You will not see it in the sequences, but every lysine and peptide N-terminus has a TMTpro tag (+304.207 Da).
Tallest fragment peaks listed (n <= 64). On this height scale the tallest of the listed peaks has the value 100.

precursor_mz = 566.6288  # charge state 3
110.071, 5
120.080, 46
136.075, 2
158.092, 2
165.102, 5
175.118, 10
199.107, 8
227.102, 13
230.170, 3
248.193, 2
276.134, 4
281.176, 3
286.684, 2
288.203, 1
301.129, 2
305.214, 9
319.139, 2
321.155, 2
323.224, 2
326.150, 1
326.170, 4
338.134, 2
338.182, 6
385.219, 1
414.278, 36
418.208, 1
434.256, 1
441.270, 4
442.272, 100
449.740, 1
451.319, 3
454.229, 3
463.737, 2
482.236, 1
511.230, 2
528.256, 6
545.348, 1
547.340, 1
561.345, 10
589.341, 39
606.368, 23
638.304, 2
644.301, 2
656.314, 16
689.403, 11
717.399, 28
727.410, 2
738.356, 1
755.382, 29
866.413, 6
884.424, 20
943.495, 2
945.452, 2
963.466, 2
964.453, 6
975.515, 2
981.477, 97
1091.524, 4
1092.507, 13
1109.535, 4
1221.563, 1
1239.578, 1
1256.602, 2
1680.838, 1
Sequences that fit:
1. HFQPEVQW(+3.99)YR - 0.90
Formula: C73[13C]7H113N19[15N]2O20 | Calculated mass: 1696.8646 Da | Bonds covered: 9 of 9 | Protein's organism: Mus musculus | Precursor neutral mass: 1696.865 Da | Order not fixed by the main ion series: none
Interpreted peaks: 175.118 is y1; 338.182 is y2; 528.256 is y3; 656.314 is y4; 755.382 is y5; 884.424 is y6; 981.477 is y7; 1109.535 is y8; 1256.602 is y9; 442.272 is b1; 589.341 is b2; 717.399 is b3; 943.495 is b5; 158.092 is y1-NH3; 321.155 is y2-NH3; 511.230 is y3-NH3; 638.304 is y4-H2O; 738.356 is y5-NH3; 866.413 is y6-H2O; 963.466 is y7-H2O; 964.453 is y7-NH3; 482.236 is y7-H2O^2; 1091.524 is y8-H2O; 1092.507 is y8-NH3; 1239.578 is y9-NH3; 463.737 is b5-NH3^2; 414.278 is a1; 561.345 is a2; 689.403 is a3; 199.107 is int. PE-CO; 227.102 is int. PE; 276.134 is int. FQ; 319.139 is int. QW(+3.99); 326.170 is int. PEV; 418.208 is int. VQW(+3.99); 454.229 is int. QPEV; 644.301 is int. PEVQW(+3.99); 110.071 is Imm-H; 120.080 is Imm-F; 136.075 is Imm-Y; 305.214 is intact tag

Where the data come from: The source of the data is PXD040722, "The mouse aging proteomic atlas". Source organism: Mus musculus. Sample details: strain: C57BL/6J; genotype: wild type; mixed in run: ages 6, 15, 24 and 30 months. Peptides were produced with trypsin as the protease. Run on Orbitrap Fusion Lumos.